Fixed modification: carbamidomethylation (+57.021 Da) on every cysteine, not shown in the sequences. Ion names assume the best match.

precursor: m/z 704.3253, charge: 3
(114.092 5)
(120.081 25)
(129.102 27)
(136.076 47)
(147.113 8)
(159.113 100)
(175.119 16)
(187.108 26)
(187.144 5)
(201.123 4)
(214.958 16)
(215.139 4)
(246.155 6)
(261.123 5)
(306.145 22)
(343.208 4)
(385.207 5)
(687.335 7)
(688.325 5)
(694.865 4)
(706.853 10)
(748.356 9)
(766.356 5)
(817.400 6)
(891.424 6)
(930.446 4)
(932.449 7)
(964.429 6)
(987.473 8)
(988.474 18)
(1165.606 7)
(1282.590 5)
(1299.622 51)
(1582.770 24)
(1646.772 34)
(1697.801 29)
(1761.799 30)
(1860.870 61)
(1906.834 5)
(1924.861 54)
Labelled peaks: 159.113 -> a2+ | 1860.870 -> y16-CH4SO+ | 1924.861 -> y16+ | 1299.622 -> y11+ | 136.076 -> Imm-Y | 1646.772 -> y14+ | 1761.799 -> y15+ | 1697.801 -> y15-CH4SO+ | 187.108 -> b2+ | 1582.770 -> y14-CH4SO+ | 175.119 -> y1+ | 706.853 -> y12++ | 246.155 -> y2+ | 817.400 -> y7+ | 1282.590 -> y11-NH3+ | 343.208 -> y3+ | 201.123 -> int(SL)
Assignment: SVYDSM(ox)LPNRDNSLCPAR (99%)
PTMs: oxidation on M6; Calculated mass: 2109.9572 Da; Precursor error: -1.5 ppm; Intensity explained: 70%; Residues the ladder does not order: S1-V2, S5-M6, P8-D11, N12-C15

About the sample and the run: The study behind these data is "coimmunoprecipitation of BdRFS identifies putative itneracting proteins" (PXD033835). Material from Brachypodium distachyon was analysed. Sample details: material: leaf; health: healthy; extract: co-immunoprecipitation eluate, in-gel trypsin digest. The proteins underwent trypsin digestion. Instrument for these spectra: Q Exactive HF. Note that fragments of known charge are reported as if singly charged.